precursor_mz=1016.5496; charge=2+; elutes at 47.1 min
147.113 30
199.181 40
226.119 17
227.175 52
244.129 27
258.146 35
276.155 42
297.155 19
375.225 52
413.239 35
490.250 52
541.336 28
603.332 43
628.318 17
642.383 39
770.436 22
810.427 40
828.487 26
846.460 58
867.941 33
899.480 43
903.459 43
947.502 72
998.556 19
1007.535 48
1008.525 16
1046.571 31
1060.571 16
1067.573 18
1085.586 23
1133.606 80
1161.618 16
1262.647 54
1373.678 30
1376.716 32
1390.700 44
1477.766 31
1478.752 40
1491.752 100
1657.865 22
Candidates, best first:
* ILADKTQESVTGSVLDVEK, 99%
PTMs: none; Mass error: +5.5 ppm; Bonds covered: 15 of 18; Stretches of unproven order: G12-V14
Matched peaks: 147.11 = y(1), 199.18 = a(2), 227.18 = b(2), 244.13 = internal DK, 258.15 = y(2)-H2O, 276.16 = y(2), 375.23 = y(3), 413.24 = b(4), 490.25 = y(4), 541.34 = b(5), 603.33 = y(5), 642.38 = b(6), 770.44 = b(7), 810.43 = y(15)²⁺, 846.46 = y(8), 867.94 = y(16)²⁺, 899.48 = b(8), 903.46 = y(17)²⁺, 947.50 = y(9), 1007.54 = parent-H2O²⁺, 1046.57 = y(10), 1067.57 = b(10)-H2O, 1085.59 = b(10), 1133.61 = y(11), 1262.65 = y(12), 1373.68 = y(13)-NH3, 1390.70 = y(13), 1491.75 = y(14), 1657.87 = b(16)

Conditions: Sample organism: Maribacter sp. MAR_2009_72. Experimental condition: strain: MAR_2009_72 (DSM 29384); material: cells; medium: HaHa_100V with 0.3 g/L casamino acids; treatment: galactose; dose: 2 g/L; time: harvest at OD600 0.25. The digestion used trypsin. Instrument: Q Exactive HF (fragmentation by HCD).